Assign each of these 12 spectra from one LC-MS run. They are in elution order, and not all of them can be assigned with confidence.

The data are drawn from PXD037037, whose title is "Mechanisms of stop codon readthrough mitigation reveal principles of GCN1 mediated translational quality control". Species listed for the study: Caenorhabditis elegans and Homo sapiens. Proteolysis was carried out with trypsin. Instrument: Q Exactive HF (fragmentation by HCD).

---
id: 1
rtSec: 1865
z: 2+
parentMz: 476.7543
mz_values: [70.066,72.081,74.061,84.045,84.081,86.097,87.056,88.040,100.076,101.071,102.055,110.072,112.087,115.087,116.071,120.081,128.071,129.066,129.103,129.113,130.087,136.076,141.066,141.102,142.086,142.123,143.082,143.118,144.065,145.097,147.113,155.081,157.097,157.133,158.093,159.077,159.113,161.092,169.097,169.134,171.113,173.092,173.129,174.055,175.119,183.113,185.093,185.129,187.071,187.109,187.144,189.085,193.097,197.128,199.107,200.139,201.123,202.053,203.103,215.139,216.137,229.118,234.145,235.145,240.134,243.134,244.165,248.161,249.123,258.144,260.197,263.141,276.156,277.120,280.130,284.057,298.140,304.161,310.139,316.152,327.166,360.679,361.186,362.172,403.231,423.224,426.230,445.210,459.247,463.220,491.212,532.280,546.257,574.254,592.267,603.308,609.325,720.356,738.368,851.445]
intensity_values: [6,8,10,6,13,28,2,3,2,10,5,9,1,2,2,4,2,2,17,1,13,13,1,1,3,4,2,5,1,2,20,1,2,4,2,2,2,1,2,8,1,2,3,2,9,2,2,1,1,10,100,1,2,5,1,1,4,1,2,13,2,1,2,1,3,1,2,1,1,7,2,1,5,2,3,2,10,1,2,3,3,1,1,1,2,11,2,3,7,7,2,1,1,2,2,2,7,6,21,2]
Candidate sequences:
  TIEK[Carboxymethyl]FEK 0.75
  anything else 0.25
Assignments: 187.144 is a2, 86.097 is imm. L/I, 738.368 is y5, 147.113 is y1, 129.103 is y1-H2O, 84.081 is imm. K-NH3, 215.139 is b2, 130.087 is y1-NH3, 423.224 is y3, 74.061 is a1, 298.140 is internal EK[Carboxymethyl]-H2O, 463.220 is internal EK[Carboxymethyl]F, 609.325 is y4, 258.144 is y2-H2O, 720.356 is y5-H2O, 84.045 is imm. E-H2O, 102.055 is imm. E, 197.128 is b2-H2O, 276.156 is y2, 120.081 is imm. F, 316.152 is internal EK[Carboxymethyl], 445.210 is internal EK[Carboxymethyl]F-H2O, 851.445 is y6, 426.230 is y6^2, 277.120 is internal FE, 243.134 is internal IE, 249.123 is internal FE-CO, 360.679 is y5-H2O^2

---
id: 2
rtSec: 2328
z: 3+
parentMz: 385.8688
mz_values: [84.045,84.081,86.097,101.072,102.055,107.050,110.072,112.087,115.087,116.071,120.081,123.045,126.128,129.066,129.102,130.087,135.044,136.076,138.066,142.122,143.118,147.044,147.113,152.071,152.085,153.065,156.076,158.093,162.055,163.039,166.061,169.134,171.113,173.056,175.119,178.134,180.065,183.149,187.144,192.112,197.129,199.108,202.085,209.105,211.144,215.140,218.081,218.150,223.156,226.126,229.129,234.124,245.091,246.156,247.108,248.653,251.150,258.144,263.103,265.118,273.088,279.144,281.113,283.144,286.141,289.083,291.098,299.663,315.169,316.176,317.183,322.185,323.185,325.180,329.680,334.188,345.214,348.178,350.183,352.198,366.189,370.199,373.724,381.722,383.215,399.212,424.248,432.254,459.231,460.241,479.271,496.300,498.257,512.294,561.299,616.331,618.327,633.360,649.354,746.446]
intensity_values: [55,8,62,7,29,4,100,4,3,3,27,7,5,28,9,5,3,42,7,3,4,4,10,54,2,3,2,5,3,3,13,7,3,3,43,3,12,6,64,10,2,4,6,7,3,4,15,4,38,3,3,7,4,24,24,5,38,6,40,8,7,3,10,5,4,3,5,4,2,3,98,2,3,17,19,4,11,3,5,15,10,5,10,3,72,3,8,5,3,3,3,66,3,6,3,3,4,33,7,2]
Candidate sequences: no reliable match

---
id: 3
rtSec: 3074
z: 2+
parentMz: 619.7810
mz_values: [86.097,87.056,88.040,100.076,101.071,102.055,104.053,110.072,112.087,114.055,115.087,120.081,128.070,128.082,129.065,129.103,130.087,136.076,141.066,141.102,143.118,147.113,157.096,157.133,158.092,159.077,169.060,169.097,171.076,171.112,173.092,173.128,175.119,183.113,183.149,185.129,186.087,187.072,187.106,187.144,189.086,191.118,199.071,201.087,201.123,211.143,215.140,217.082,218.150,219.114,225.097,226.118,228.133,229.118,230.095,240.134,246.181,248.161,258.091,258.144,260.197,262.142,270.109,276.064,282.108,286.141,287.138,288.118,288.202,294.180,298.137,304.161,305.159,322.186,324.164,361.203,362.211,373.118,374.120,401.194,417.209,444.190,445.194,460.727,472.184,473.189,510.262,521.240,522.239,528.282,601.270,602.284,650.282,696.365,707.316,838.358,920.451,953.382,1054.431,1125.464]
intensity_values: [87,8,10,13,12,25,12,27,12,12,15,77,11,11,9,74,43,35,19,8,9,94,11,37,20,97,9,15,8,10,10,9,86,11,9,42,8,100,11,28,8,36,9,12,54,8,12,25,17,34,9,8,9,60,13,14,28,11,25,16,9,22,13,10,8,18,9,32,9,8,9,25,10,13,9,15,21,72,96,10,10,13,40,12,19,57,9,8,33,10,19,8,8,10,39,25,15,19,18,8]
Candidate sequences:
  LATDMGSMQER 0.99
Molecular formula: C48H83N15O19S2; From protein: ATP synthase subunit beta, mitochondrial (atp-2, P46561); Location: 344-354
Assignments: 86.097 is imm. L/I, 175.119 is y1, 185.129 is b2, 707.316 is y6, 157.133 is a2, 304.161 is y2, 102.055 is imm. E, 838.358 is y7, 158.092 is y1-NH3, 953.382 is y8, 1054.431 is y9, 101.071 is imm. Q, 104.053 is imm. M, 112.087 is imm. R-NH3, 88.040 is imm. D, 287.138 is y2-NH3, 1125.464 is y10

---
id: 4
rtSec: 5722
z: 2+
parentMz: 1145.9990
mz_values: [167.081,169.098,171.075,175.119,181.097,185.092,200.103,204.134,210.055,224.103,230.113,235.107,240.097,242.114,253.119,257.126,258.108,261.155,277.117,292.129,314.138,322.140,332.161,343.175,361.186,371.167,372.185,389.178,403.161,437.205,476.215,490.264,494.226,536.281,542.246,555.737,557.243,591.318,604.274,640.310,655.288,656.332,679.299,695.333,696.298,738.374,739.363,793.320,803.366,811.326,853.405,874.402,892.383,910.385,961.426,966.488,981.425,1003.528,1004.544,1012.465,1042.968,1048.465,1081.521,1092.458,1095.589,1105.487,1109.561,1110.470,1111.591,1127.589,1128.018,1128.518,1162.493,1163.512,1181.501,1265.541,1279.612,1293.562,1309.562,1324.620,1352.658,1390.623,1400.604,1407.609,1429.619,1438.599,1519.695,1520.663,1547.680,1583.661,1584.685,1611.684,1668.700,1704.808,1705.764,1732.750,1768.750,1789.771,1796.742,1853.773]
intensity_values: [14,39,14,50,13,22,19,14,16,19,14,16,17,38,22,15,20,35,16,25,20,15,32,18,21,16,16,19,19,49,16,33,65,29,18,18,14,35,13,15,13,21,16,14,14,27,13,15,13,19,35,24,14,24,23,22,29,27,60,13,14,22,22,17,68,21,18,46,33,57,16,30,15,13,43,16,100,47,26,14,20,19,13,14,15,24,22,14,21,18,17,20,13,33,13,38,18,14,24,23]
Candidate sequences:
  RLQEEM[Oxidation]ASSGGMGGGFGQGPSFS picked at isotope +1 0.99
Molecular formula: C94H144N28O35S2; From protein: Mitochondrial import inner membrane translocase subunit tim-13 (tin-13, O45319); Location: 86-108
Assignments: 494.226 is y5, 437.205 is y4, 1293.562 is b12, 1110.470 is y12-H2O, 242.114 is internal GPS, 1732.750 is b18-CH4SO, 874.402 is b7, 1796.742 is b18, 961.426 is b8, 1853.773 is b19, 253.119 is y2, 1048.465 is b9, 1547.680 is b16-CH4SO, 1105.487 is b10, 656.332 is b5, 1611.684 is b16, 224.103 is internal GPS-H2O, 389.178 is internal GPSF, 476.215 is y5-H2O, 235.107 is y2-H2O, 679.299 is y7, 322.140 is y3-H2O, 1162.493 is b11, 1789.771 is b19-CH4SO, 1407.609 is b14, 803.366 is b6, 739.363 is b6-CH4SO, 1668.700 is b17, 604.274 is y6-H2O

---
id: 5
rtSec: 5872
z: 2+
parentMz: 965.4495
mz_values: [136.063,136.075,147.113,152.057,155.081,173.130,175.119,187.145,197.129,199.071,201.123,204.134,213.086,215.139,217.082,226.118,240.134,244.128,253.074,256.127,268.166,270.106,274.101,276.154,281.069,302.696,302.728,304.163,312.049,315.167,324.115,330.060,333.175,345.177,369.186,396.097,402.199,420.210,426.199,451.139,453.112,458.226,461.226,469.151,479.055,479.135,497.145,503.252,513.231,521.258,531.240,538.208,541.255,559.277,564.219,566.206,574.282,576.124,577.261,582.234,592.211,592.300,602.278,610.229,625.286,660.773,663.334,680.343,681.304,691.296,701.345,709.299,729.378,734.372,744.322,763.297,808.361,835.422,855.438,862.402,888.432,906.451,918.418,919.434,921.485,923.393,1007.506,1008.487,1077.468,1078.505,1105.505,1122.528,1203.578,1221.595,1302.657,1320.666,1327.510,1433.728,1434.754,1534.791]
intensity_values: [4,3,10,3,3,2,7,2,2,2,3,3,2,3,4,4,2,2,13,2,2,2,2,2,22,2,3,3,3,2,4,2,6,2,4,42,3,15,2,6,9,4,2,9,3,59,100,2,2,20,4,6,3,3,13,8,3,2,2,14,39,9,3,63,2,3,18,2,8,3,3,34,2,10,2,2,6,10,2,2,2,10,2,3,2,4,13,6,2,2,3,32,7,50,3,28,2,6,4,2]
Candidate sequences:
  C[Pyro-carbamidomethyl]HDTLVVDTATAAATSGEK 0.75
  anything else 0.25
Assignments: 497.145 is b4, 610.229 is b5, 479.135 is b4-H2O, 1221.595 is y13, 396.097 is b3, 592.211 is b5-H2O, 709.299 is b6, 1122.528 is y12, 1320.666 is y14, 281.069 is b2, 521.258 is y5, 663.334 is y7, 420.210 is y4, 582.234 is a5, 253.074 is a2, 1007.506 is y11, 835.422 is y9, 906.451 is y10, 147.113 is y1, 734.372 is y8, 592.300 is y6, 469.151 is a4, 681.304 is a6, 1203.578 is y13-H2O, 1433.728 is y15, 333.175 is y3, 808.361 is b7, 226.118 is internal ATA-H2O, 923.393 is b8, 217.082 is internal DT, 1105.505 is y12-NH3, 215.139 is internal TL, 1302.657 is y14-H2O, 691.296 is b6-H2O, 402.199 is y4-H2O, 574.282 is y6-H2O, 276.154 is y2, 1534.791 is y16, 197.129 is internal TL-H2O, 1077.468 is b10-H2O, 244.128 is internal ATA, 888.432 is y10-H2O, 315.167 is y3-H2O, 625.286 is b12-H2O^2, 199.071 is internal DT-H2O, 345.177 is internal TATA, 503.252 is y5-H2O, 187.145 is internal TL-CO, 274.101 is internal SGE

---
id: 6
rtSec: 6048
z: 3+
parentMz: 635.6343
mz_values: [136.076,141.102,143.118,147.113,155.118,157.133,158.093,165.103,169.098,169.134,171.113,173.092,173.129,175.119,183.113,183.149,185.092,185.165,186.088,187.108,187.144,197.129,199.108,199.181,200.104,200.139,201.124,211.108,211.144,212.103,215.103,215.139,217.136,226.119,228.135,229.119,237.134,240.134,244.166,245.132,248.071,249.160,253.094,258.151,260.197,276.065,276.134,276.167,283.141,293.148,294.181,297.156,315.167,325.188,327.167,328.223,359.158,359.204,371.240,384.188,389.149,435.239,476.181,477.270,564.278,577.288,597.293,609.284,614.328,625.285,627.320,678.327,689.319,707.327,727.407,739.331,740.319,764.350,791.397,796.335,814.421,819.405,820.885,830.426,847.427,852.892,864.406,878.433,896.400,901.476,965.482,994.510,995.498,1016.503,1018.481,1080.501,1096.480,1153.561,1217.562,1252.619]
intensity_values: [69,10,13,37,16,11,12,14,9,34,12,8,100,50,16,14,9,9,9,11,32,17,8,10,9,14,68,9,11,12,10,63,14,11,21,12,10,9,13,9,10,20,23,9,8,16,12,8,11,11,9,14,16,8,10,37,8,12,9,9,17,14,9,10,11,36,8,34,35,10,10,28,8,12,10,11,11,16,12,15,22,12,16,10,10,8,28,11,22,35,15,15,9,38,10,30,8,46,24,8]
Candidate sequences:
  LSLN[Deamidated]C[Carbamidomethyl]VHDSSINELM[Oxidation]R 0.90
Molecular formula: C77H129N23O29S2; From protein: Nop domain-containing protein (nol-58, O45012); Location: 101-116
Assignments: 173.129 is a2, 201.124 is b2, 175.119 is y1, 1153.561 is y10-CH4SO, 1016.503 is y9-CH4SO, 577.288 is y10-CH4SO^2, 614.328 is y5-CH4SO, 901.476 is y8-CH4SO, 609.284 is y10^2, 1080.501 is y9, 678.327 is y5, 864.406 is y15-CH4SO^2, 1217.562 is y10, 896.400 is y15^2, 389.149 is internal LN[Deamidated]C[Carbamidomethyl], 764.350 is y13-CH4SO^2, 183.113 is b2-H2O, 315.167 is internal SIN, 820.885 is y14-CH4SO^2, 965.482 is y8, 796.335 is y13^2, 297.156 is internal SIN-H2O, 435.239 is y3, 791.397 is y6, 158.093 is y1-NH3, 878.433 is y7, 564.278 is y4, 727.407 is y6-CH4SO, 476.181 is internal SLN[Deamidated]C[Carbamidomethyl], 371.240 is y3-CH4SO, 852.892 is y14^2, 1096.480 is b10-H2O

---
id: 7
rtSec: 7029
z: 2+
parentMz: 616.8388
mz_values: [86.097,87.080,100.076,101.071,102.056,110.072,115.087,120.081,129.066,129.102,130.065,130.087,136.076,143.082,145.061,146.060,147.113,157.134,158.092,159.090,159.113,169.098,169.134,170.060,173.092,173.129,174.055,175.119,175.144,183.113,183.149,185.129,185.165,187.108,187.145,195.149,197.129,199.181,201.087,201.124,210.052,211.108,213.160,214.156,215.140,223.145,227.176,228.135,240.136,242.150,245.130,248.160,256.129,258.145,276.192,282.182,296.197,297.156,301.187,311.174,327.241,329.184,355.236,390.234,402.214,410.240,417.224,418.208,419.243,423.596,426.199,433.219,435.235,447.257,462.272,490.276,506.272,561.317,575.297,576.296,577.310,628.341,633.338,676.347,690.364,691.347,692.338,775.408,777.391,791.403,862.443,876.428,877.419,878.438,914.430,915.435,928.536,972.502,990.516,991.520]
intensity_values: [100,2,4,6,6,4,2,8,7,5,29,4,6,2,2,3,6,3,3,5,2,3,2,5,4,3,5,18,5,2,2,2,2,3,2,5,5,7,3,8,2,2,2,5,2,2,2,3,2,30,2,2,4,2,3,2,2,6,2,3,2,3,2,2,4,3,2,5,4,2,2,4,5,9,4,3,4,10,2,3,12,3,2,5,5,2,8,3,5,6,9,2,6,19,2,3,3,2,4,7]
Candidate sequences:
  GAIISVDAAP[Oxidation]FR 0.75
  anything else 0.25
Assignments: 86.097 is imm. L/I, 242.150 is b3, 878.438 is y8, 175.119 is y1, 577.310 is y5, 692.338 is y6, 201.124 is internal IS, 120.081 is imm. F, 129.066 is b2, 199.181 is internal II-CO, 991.520 is y9, 101.071 is a2, 791.403 is y7, 418.208 is y3-NH3, 214.156 is a3, 435.235 is y3, 256.129 is internal AAP[Oxidation], 506.272 is y4, 173.129 is internal IS-CO, 187.108 is internal SV, 169.098 is internal SV-H2O, 158.092 is y1-NH3, 157.134 is internal AI-CO, 417.224 is y3-H2O, 185.129 is internal AI, 227.176 is internal II, 183.113 is internal IS-H2O, 159.113 is internal SV-CO, 115.087 is internal AA-CO, 143.082 is internal AA, 327.241 is a4, 355.236 is b4

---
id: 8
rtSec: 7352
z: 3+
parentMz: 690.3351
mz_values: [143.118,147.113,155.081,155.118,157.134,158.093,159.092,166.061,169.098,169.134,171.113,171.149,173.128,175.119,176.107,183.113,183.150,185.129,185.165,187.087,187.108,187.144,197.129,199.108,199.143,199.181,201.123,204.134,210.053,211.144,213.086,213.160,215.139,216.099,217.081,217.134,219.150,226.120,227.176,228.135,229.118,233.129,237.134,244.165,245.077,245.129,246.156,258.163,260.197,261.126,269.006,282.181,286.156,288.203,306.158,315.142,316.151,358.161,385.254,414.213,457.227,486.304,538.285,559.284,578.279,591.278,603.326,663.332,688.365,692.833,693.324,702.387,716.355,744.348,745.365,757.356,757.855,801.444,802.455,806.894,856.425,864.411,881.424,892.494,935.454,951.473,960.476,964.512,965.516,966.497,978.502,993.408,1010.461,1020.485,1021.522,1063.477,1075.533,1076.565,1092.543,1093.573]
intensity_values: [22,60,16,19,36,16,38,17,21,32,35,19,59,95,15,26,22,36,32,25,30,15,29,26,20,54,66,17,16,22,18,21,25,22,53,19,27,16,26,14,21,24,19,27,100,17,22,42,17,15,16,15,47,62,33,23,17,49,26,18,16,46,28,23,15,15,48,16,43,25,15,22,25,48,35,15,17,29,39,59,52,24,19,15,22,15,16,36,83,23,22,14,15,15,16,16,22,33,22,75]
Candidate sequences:
  DEIVVEGNDVQFVSQAAAR plus a sodium ion in place of a proton (+21.982 Da), site not determined 0.90
From protein: Large ribosomal subunit protein uL6 (rpl-9, Q95Y90); Location: 140-158
Assignments: 245.077 is b2, 175.119 is y1, 806.894 is y15^2, 217.081 is a2, 856.425 is y16^2, 358.161 is b3, 603.326 is y6, 538.285 is b5-H2O, 692.833 is y13^2, 246.156 is y2, 702.387 is y7, 757.855 is y14^2 isotope, 457.227 is b4, 158.093 is y1-NH3, 757.356 is y14^2, 993.408 is b9

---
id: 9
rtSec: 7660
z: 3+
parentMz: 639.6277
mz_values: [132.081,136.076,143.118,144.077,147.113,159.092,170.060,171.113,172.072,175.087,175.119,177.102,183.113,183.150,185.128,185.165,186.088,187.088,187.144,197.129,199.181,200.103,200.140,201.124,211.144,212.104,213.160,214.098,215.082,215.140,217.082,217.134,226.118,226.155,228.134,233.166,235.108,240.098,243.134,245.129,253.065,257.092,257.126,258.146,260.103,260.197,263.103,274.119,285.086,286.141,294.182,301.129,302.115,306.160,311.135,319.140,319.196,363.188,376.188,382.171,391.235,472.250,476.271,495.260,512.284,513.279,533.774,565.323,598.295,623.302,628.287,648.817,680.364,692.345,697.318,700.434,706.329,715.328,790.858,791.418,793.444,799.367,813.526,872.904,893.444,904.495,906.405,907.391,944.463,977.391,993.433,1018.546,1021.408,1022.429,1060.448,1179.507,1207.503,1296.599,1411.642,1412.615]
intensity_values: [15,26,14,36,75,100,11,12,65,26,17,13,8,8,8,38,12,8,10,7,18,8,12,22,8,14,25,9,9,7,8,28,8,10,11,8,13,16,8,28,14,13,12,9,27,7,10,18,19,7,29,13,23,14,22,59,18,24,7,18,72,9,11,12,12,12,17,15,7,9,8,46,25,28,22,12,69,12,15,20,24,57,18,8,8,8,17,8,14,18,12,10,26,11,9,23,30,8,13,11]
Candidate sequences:
  NGFWDTEEREGGFPFK picked at isotope +1 0.99
Molecular formula: C88H118N22O27; From protein: Galectin (lec-4, Q9GNP5); Location: 211-226
Assignments: 159.092 is imm. W, 147.113 is y1, 391.235 is y3, 706.329 is y12^2, 172.072 is b2, 319.140 is b3, 799.367 is y13^2, 648.817 is y11^2, 144.077 is a2, 294.182 is y2, 302.115 is b3-NH3, 697.318 is y12-H2O^2, 533.774 is y9^2, 790.858 is y13-NH3^2, 301.129 is b3-H2O, 1411.642 is y12, 872.904 is y14^2, 598.295 is y10^2

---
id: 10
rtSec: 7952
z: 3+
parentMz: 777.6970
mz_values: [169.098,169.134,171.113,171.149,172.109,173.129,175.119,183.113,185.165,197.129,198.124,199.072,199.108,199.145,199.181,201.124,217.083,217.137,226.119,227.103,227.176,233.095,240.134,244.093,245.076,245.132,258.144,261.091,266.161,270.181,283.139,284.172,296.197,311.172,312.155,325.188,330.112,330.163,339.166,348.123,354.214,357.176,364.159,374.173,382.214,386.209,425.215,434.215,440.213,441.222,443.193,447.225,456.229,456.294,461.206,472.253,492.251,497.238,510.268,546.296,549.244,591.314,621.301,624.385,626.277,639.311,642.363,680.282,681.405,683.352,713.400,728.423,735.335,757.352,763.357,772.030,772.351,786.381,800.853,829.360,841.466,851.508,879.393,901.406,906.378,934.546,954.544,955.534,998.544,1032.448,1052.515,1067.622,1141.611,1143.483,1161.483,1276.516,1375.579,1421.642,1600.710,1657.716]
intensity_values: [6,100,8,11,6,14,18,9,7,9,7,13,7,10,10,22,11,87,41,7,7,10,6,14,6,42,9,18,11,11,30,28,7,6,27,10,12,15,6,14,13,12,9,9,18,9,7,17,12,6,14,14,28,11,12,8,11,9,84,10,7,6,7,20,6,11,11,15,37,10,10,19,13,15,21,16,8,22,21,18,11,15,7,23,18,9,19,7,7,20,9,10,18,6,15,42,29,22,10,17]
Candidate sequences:
  LMESLVGPQVDEMDFEPEHK picked at isotope +1 0.99
Molecular formula: C101H156N24O35S2; From protein: RNA helicase (C24H12.4, O17157); Location: 70-89
Assignments: 217.137 is a2, 510.268 is y4, 245.132 is b2, 1276.516 is y10, 283.139 is internal GPQ, 1375.579 is y11, 284.172 is y2, 901.406 is y7, 786.381 is y6, 800.853 is y13^2, 1032.448 is y8, 829.360 is y14^2, 1657.716 is y14, 1161.483 is y9, 443.193 is b4-H2O, 348.123 is internal MES, 440.213 is internal PQVD, 461.206 is b4, 330.112 is internal MES-H2O, 270.181 is internal LVG, 639.311 is y5, 266.161 is y2-H2O, 492.251 is y4-H2O, 1600.710 is y13, 325.188 is internal PQV, 364.159 is internal PEH, 374.173 is b3, 621.301 is y5-H2O, 1143.483 is y9-H2O

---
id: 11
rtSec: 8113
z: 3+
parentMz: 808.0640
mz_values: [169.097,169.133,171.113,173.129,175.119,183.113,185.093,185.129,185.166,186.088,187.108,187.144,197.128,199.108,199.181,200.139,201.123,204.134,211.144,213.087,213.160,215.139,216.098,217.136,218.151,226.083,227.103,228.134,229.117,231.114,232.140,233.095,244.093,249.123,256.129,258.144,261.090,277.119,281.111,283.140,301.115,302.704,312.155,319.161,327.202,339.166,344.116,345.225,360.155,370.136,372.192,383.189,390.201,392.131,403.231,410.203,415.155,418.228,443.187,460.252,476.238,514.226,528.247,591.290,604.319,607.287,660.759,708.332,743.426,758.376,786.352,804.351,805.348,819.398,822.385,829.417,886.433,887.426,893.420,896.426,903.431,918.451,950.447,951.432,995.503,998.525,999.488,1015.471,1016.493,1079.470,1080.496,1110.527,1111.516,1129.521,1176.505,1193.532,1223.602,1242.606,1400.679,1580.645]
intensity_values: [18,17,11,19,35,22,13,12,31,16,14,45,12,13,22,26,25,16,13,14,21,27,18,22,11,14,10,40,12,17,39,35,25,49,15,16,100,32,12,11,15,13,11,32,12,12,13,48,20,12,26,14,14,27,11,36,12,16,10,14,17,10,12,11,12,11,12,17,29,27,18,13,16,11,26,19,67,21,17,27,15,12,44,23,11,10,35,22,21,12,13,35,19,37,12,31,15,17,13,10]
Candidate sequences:
  EFLANNDVIVINEGANTM[Oxidation]DIGR picked at isotope +1 0.99
Molecular formula: C102H165N29O37S; From protein: 2-hydroxyacyl-CoA lyase (hacl-1, Q17474); Location: 443-464
Assignments: 886.433 is y9-CH4SO, 249.123 is a2, 345.225 is y3, 950.447 is y9, 232.140 is y2, 1129.521 is y11-CH4SO, 999.488 is b9-NH3, 175.119 is y1, 277.119 is b2, 1193.532 is y11, 758.376 is y7-CH4SO, 822.385 is y7, 372.192 is b3-H2O, 1016.493 is b9, 829.417 is y8-CH4SO, 786.352 is b7-H2O, 708.332 is y6, 893.420 is y8, 1242.606 is y12-CH4SO, 805.348 is y7-NH3, 903.431 is b8, 301.115 is internal NEG, 460.252 is y4, 390.201 is b3, 804.351 is b7, 415.155 is internal ANND, 1079.470 is y10, 327.202 is internal VIN, 1176.505 is y11-NH3, 607.287 is y5, 443.187 is internal NNDV

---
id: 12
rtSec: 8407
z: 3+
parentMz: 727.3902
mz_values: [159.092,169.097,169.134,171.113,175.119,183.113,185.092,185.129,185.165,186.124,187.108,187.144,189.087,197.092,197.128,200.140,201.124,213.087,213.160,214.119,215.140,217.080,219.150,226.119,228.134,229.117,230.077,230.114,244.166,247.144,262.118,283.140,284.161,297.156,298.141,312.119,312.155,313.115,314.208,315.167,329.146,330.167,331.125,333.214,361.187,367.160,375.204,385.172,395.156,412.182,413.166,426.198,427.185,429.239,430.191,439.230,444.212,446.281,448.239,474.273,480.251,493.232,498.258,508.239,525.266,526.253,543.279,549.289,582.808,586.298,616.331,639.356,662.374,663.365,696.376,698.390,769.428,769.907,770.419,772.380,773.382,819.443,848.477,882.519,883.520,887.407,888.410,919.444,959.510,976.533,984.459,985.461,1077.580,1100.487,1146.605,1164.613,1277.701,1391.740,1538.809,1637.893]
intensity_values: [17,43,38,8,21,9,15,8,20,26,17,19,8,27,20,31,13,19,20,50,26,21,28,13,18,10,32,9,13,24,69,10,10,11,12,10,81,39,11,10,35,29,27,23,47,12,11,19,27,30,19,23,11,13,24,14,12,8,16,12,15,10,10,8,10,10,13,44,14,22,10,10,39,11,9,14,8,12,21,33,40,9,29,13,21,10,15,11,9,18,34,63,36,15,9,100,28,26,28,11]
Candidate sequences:
  VNDTIVFNISTQK[Carboxymethyl]ITDSVK 0.75
  anything else 0.25
Assignments: 1164.613 is y10, 312.155 is internal DTI-H2O, 214.119 is b2, 361.187 is internal VFN, 549.289 is y5, 313.115 is internal NDT-H2O, 662.374 is y6, 1077.580 is y9, 329.146 is b3, 412.182 is b4-H2O, 330.167 is internal DTI, 848.477 is y7, 1277.701 is y11, 1538.809 is y13, 197.092 is b2-NH3, 331.125 is internal NDT, 186.124 is a2, 1391.740 is y12, 430.191 is b4, 333.214 is y3, 413.166 is b4-NH3, 976.533 is y8, 448.239 is y4, 582.808 is y10^2, 543.279 is b5, 429.239 is internal DTIV, 444.212 is internal NDTI, 474.273 is internal IVFN, 769.907 is y13^2, 314.208 is internal TIV, 297.156 is internal NIS-H2O, 375.204 is internal FNI, 639.356 is y11^2, 312.119 is b3-NH3, 525.266 is b5-H2O, 315.167 is internal NIS, 526.253 is b5-NH3, 1146.605 is y10-H2O, 819.443 is y14^2, 696.376 is y12^2, 959.510 is y8-NH3